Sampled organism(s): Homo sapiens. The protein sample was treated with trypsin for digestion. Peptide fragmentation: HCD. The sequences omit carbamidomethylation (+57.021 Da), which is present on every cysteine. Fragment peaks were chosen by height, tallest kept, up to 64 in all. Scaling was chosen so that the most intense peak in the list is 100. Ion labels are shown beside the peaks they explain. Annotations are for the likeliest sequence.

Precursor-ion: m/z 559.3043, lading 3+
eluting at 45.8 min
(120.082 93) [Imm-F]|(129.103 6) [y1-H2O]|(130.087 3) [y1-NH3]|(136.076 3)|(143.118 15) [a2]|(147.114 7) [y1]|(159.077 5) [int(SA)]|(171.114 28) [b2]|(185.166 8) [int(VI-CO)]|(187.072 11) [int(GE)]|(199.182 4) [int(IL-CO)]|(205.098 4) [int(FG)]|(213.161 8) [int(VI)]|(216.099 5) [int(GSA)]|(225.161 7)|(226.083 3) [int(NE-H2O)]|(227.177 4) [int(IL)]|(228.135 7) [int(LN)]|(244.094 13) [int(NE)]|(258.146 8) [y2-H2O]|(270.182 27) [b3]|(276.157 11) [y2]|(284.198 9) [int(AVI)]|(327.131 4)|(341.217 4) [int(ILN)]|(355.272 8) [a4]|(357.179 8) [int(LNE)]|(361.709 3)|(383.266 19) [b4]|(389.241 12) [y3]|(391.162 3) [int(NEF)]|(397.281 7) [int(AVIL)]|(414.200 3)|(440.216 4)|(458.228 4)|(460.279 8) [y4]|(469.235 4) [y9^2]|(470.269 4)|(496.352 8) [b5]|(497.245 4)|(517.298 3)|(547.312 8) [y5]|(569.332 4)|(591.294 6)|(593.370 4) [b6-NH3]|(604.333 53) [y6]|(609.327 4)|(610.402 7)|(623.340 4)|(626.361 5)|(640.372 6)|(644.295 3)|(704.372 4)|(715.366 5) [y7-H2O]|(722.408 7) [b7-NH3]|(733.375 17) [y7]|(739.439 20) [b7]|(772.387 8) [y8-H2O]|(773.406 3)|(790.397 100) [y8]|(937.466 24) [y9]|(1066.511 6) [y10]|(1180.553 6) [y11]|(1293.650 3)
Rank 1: VAVILNEFGEGSALEK 99%
Modifications: none; Formula: C75H122N18O25; Calculated monoisotopic mass: 1674.8829 Da; Error: +4.9 ppm; Bonds covered: 14 of 15; Order not fixed by the main ion series: V1-A2